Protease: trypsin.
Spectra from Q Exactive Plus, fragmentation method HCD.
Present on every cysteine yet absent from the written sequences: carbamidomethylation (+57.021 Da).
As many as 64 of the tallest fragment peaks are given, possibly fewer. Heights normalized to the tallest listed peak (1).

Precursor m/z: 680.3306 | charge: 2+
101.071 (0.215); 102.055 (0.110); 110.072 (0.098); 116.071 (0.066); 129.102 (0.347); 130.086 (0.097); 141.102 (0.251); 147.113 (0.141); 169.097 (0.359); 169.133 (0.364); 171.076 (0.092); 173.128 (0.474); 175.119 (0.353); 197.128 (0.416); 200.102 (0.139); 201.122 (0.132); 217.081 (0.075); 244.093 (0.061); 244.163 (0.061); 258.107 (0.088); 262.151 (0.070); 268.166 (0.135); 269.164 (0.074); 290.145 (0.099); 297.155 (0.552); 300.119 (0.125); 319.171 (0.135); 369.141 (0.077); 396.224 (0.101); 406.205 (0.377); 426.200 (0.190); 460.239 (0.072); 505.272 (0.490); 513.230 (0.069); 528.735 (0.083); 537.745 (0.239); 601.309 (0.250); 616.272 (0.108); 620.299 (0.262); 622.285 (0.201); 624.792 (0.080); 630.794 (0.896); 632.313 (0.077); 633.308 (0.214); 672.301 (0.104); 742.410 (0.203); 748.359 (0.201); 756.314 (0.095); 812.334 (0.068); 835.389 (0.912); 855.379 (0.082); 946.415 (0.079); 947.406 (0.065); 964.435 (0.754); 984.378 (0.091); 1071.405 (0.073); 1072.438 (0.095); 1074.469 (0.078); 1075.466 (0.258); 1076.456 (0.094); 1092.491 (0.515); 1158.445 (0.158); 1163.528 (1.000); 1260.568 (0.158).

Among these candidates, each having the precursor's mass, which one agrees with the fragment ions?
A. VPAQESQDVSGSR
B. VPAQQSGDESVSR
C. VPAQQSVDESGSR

The answer is VPAQESQDVSGSR, option A. Matching the b and y ions to the spectrum gives 16 for A, 10 for B and 12 for C.

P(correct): 0.99
Peaks accounted for: 101.07: Imm-Q, 102.06: Imm-E, 141.10: internal-PA-CO, 169.10: internal-PA, 169.13: a2+, 175.12: y1+, 197.13: b2+, 200.10: internal-AQ, 217.08: internal-ES, 244.09: internal-QD, 258.11: internal-QE, 262.15: y2+, 268.17: b3+, 297.16: internal-PAQ, 319.17: y3+, 396.22: b4+, 406.21: y4+, 426.20: internal-PAQE, 505.27: y5+, 513.23: internal-PAQES, 537.75: y10-H2O++, 620.30: y6+, 622.29: y12-NH3++, 630.79: y12++, 748.36: y7+, 835.39: y8+, 855.38: b8+, 946.42: y9-H2O+, 947.41: y9-NH3+, 964.44: y9+, 1075.47: y10-NH3+, 1092.49: y10+, 1163.53: y11+